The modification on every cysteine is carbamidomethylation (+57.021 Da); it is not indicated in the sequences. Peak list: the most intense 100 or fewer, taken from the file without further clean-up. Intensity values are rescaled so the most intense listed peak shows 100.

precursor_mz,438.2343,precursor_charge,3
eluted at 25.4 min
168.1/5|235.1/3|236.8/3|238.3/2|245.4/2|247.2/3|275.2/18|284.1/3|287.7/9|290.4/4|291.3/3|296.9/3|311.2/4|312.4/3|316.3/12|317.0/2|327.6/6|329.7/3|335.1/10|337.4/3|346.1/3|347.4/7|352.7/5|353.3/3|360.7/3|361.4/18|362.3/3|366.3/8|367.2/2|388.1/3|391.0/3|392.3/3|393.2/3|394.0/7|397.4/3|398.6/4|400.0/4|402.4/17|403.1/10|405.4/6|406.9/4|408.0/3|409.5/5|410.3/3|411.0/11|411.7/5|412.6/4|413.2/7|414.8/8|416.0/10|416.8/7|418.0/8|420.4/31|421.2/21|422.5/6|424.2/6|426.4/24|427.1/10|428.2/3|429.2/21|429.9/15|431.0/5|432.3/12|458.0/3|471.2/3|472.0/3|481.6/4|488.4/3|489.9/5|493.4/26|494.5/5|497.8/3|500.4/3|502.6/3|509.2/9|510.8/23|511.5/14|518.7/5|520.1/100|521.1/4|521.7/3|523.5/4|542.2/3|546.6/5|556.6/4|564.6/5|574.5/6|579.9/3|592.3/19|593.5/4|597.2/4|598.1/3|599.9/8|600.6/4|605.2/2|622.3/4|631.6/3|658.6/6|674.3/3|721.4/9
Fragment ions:
y3 +PGR(+6.02): 335.1
y5 +GT: 493.4
y6 +V: 592.3
y8++ +IV: 403.1
y10++ +PH: 520.1
y11++ +C: 599.9
b2 +NC: 275.2
b4 +PH: 509.2
b5 +I: 622.3
b6 +V: 721.4
b6++: 361.4
b7++ +V: 411.0
parent-H2O+++: 432.3
y5 13C: 494.5
y6 13C: 593.5
Best hit: NCPHIVVGTPGR(+6.02), 99%
Molecular formula: C49[13C]6H91N19O16S; Explained intensity: 35%; Bonds covered: 7 of 11; Protein's organism: Mus musculus; Order not shown by the fragments: P3-H4, G8-T9, P10-R12

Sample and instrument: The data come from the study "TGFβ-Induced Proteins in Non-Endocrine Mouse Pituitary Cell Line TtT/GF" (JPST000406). The sample originates from Mus musculus. The sample: strain: TtT/GF; material: cultured cells; silac mix: vehicle (light) and SB431542 TGFβ receptor I inhibitor (heavy); fraction: fraction 21. Protein cleavage by trypsin. MS/MS acquired on LTQ Orbitrap. MS2 resolution: low (0.5 m/z tolerance).